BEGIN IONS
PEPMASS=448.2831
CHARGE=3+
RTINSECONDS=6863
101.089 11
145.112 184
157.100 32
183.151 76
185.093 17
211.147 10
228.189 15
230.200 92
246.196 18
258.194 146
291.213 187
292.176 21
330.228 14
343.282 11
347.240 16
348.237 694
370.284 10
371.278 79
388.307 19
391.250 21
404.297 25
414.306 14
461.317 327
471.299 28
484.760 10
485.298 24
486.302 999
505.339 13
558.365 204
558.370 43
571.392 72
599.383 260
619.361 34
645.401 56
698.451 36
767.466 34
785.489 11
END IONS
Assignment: (itraq4)-IIDLVSPIGK(itraq4)
Confidence in the match: 99%
Explained intensity: 79%; Bonds covered: 9 of 9; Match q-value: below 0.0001; Precursor neutral mass: 1341.827 Da
Matched peaks: a1 at 230.200, b1 at 258.194, y1 at 291.213, a2 at 343.282, y2 at 348.237, b2 at 371.278, y3 at 461.317, b3 at 486.302, y4 at 558.370, a4 at 571.392, b4 at 599.383, y5 at 645.401, b5 at 698.451, b6-H2O at 767.466, b6 at 785.489

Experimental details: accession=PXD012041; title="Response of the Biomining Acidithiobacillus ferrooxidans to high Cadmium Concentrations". The sample was prepared from Acidithiobacillus ferrooxidans ATCC 53993. Experimental condition: strain: ATCC 53993; material: cells; itraq mix: control (114), adapted to 100 mM CdSO4 (115), 60 min shock in 75 mM CdSO4 (116). The protease used was trypsin. Note that the instrument was TripleTOF 5600.